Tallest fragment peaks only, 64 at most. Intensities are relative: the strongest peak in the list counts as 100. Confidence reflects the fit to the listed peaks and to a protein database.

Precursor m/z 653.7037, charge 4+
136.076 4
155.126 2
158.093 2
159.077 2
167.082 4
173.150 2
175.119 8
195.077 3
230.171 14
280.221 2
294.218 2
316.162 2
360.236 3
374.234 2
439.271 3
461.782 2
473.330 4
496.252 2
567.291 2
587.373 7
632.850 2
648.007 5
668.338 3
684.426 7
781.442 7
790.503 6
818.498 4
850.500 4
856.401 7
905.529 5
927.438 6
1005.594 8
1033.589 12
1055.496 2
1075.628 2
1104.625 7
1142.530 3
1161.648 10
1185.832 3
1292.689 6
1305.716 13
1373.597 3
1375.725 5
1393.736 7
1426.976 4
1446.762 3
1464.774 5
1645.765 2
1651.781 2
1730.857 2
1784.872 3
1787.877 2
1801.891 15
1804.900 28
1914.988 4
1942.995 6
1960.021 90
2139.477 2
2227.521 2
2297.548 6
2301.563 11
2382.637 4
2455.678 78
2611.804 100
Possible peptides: {"[TMT6plex]-AK[TMT6plex]AVK[TMT6plex]PK[TMT6plex]AAK[TMT6plex]PK[TMT6plex]": "60%"}
Measured neutral mass: 2610.786 Da
Peak assignments: intact tag at 230.171, y2+ at 473.330, b5+ at 1185.832, y7+ at 1426.976, b10+ at 2139.477, parent+ at 2611.804

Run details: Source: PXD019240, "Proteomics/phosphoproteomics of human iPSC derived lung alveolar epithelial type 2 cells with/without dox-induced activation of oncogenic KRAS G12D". Sample from Homo sapiens. Experimental condition: strain: iPSC line with NKX2-1 GFP and SFTPC tdTomato reporters; material: iPSC-derived alveolar epithelial type 2 cells; genotype: doxycycline-inducible KRAS G12D in AAVS1; extract: whole proteome; tmt mix: doxycycline vs vehicle. Peptides were produced with trypsin as the protease. Run on Q Exactive HF-X. Charge deconvolution was applied to those fragments whose charge was readable.